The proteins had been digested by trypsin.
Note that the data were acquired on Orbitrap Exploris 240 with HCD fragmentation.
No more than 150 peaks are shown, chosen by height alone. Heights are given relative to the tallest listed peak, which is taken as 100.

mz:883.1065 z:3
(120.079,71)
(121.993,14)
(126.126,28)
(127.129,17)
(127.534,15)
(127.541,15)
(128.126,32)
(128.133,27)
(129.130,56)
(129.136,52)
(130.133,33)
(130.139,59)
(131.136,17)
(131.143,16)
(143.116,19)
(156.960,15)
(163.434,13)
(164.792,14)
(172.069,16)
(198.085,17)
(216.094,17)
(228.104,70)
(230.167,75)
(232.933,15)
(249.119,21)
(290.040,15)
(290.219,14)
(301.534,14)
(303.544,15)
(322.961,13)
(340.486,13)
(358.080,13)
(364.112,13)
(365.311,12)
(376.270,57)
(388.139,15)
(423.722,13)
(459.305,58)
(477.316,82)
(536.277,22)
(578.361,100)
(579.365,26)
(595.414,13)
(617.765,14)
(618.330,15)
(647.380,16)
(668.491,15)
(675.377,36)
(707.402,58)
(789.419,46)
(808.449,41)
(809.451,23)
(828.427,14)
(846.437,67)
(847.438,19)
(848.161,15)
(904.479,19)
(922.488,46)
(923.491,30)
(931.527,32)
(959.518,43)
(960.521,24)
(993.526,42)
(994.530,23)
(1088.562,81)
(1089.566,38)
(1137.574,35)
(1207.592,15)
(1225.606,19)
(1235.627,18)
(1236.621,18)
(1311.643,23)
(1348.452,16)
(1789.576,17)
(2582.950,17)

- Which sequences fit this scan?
  - TK[+229.1629]SENGLEFTSSGSANTETTK[+229.1629] - 0.90
- K[+229.1629]TSENGLEFTSSGSANTETTK[+229.1629] - 0.05

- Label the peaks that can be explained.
  Imm-F 120.079
reporter 126.126
reporter 127.129
reporter 128.126
reporter 128.133
reporter 129.130
reporter 129.136
reporter 130.133
reporter 130.139
reporter 131.136
reporter 131.143
internal-NG 172.069
internal-NT-H2O 198.085
internal-NT 216.094
tag ion 230.167
internal-FT 249.119
y1 376.270
internal-SENG 388.139
b6++ 423.722
b2 459.305
y2 477.316
y3 578.361
y3 isotope 579.365
a4 647.380
b4 675.377
y4 707.402
b5 789.419
y5 808.449
y5 isotope 809.451
b6-H2O 828.427
b6 846.437
b6 isotope 847.438
y6-H2O 904.479
y6 922.488
y6 isotope 923.491
a7 931.527
b7 959.518
b7 isotope 960.521
y7 993.526
y7 isotope 994.530
b8 1088.562
b8 isotope 1089.566
y9 1137.574
y10-NH3 1207.592
b9 1235.627
b9 isotope 1236.621
y11 1311.643